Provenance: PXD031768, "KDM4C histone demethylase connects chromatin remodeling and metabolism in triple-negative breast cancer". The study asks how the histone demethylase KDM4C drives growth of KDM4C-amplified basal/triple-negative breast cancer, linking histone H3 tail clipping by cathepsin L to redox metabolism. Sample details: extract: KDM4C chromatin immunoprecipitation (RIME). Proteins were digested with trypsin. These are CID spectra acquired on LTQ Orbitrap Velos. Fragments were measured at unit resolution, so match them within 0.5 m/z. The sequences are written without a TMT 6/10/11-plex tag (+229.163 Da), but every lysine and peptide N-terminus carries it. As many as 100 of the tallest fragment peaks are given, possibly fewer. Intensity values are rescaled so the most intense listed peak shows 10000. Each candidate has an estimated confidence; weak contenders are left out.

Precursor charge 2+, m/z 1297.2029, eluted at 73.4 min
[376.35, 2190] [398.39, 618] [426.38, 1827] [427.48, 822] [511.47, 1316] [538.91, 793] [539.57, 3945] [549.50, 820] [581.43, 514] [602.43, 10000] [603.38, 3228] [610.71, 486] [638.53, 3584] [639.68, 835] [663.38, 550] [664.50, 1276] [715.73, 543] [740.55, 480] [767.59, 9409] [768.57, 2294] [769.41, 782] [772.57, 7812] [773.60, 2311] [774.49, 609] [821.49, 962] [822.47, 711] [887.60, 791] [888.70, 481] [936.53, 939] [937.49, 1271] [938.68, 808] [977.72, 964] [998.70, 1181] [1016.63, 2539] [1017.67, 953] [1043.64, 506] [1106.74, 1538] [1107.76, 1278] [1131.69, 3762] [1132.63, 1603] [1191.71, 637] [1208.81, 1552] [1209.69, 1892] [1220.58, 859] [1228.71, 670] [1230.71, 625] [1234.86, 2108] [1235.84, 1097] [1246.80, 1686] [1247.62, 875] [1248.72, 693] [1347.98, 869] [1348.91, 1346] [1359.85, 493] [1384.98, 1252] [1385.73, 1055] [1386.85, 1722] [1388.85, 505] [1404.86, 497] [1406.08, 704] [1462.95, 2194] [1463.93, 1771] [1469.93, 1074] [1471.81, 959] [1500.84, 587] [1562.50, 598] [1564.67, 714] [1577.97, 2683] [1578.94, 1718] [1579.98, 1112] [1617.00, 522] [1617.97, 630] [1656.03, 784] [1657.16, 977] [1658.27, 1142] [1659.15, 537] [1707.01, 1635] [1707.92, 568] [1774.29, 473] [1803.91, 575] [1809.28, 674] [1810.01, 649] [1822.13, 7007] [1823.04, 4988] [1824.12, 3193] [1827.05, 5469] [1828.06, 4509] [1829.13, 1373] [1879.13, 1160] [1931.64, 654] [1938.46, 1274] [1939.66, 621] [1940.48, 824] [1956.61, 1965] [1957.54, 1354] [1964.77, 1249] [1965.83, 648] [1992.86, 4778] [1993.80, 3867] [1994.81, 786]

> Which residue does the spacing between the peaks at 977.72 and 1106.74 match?
Delta = 129.02; match: glutamate (E) (residue mass 129.04).

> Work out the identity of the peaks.
376.35  y1 +K
602.43  y3 +PE
715.73  y4 +L
772.57  y5 +G
887.60  y6 +D
1016.63  y7 +E
1131.69  y8 +D
1246.80  y9 +D
1359.85  y10 +L
1617.00  y12 +EQ
1827.05  y14 +PL
426.38  b2 +PV
539.57  b3 +I
638.53  b4 +V
767.59  b5 +E
977.72  b7 +PL
1106.74  b8 +E
1234.86  b9 +Q
1347.98  b10 +L
1462.95  b11 +D
1577.97  b12 +D
1707.01  b13 +E
1822.13  b14 +D
1879.13  b15 +G
998.70  y7-H2O
1228.71  y9-H2O
1469.93  y11-H2O
1810.01  y14-NH3
1803.91  b14-H2O
398.39  a2
511.47  a3
603.38  y3 13C
639.68  b4 13C
768.57  b5 13C
773.60  y5 13C
888.70  y6 13C
1017.67  y7 13C
1107.76  b8 13C
1132.63  y8 13C
1235.84  b9 13C
1247.62  y9 13C
1463.93  b11 13C
1578.94  b12 13C
1617.97  y12 13C
1707.92  b13 13C
1823.04  b14 13C
1828.06  y14 13C

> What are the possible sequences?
{"PVIVEPLEQLDDEDGLPEK": "99%"}

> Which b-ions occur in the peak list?
b2, b3, b4, b5, b7, b8, b9, b10, b11, b12, b13, b14 and b15.

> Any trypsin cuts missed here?
There are none.